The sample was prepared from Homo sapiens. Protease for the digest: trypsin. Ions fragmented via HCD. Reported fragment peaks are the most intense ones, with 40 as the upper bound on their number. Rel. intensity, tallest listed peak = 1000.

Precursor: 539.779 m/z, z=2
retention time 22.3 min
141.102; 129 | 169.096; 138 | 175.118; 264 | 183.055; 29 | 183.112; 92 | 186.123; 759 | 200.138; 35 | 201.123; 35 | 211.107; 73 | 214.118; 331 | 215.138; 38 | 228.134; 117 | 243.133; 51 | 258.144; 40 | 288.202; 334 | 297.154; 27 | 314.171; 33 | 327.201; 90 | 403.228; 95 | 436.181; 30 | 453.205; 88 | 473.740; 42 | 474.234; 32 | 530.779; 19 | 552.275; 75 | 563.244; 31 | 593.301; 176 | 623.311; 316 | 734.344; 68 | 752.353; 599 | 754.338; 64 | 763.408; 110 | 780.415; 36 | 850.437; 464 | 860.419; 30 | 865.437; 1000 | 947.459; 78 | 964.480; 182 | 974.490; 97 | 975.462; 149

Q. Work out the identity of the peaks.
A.
175.118 y_1+
453.205 y_3+
552.275 y_4+
623.311 y_5+
752.353 y_6+
865.437 y_7+
214.118 b_2+
327.201 b_3+
436.181 y_3-NH3+
734.344 y_6-H2O+
186.123 a_2+
215.138 int(IE-CO)
243.133 int(IE)
314.171 int(IEA)

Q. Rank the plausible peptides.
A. NVIEAVYN[Deamidated]R (near certain, 99%)